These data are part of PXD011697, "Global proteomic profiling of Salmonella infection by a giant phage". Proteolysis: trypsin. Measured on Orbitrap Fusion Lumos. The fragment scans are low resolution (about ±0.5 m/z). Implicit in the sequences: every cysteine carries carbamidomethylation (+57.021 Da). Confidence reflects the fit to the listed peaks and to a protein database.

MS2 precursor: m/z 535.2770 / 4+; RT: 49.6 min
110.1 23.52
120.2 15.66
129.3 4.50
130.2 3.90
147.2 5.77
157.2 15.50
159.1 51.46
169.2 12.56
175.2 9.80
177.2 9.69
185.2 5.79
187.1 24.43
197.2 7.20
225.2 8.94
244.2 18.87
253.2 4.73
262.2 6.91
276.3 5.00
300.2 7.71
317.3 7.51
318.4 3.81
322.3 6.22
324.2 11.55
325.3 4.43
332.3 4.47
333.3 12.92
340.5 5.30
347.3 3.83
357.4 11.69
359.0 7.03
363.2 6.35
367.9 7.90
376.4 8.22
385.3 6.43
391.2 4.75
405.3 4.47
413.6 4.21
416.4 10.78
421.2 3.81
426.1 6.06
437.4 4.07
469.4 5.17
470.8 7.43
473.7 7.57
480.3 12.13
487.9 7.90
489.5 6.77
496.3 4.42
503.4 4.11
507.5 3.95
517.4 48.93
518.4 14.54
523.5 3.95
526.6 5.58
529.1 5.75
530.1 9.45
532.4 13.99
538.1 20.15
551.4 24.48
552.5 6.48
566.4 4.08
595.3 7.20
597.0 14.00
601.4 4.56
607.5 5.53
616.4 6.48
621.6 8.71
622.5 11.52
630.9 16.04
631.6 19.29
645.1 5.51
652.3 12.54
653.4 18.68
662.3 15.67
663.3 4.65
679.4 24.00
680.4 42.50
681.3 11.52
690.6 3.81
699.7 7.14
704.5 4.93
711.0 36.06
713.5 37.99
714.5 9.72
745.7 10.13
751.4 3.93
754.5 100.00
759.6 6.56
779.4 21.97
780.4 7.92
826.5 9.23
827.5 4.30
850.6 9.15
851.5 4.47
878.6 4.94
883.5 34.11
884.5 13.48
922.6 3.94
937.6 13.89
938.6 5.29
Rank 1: ALHDENVVWHSHPVTVAAR
Confidence in the match: secure, 99%
Mods: none
Monoisotopic mass: 2137.0817 Da
Share of listed intensity explained: 38%
Cleavages seen: 15 of 18
Residues whose order the peaks leave open: A1-L2, N6-V7
Marked peaks: 175.2 (y1); 317.3 (y3); 416.4 (y4); 517.4 (y5); 616.4 (y6); 713.5 (y7); 357.4 (y7 2+); 850.6 (y8); 937.6 (y9); 469.4 (y9 2+); 538.1 (y10 2+); 630.9 (y11 2+); 185.2 (b2); 322.3 (b3); 437.4 (b4); 566.4 (b5); 779.4 (b7); 878.6 (b8); 300.2 (y3-NH3); 662.3 (b6-H2O); 157.2 (a2 or y1-H2O); 652.3 (y17 3+ or a6); 680.4 (b6 or y12 2+); 110.1 (imm(H)); 159.1 (imm(W)); 518.4 (y5 M+1); 663.3 (b6-H2O M+1); 714.5 (y7 M+1); 780.4 (b7 M+1); 938.6 (y9 M+1)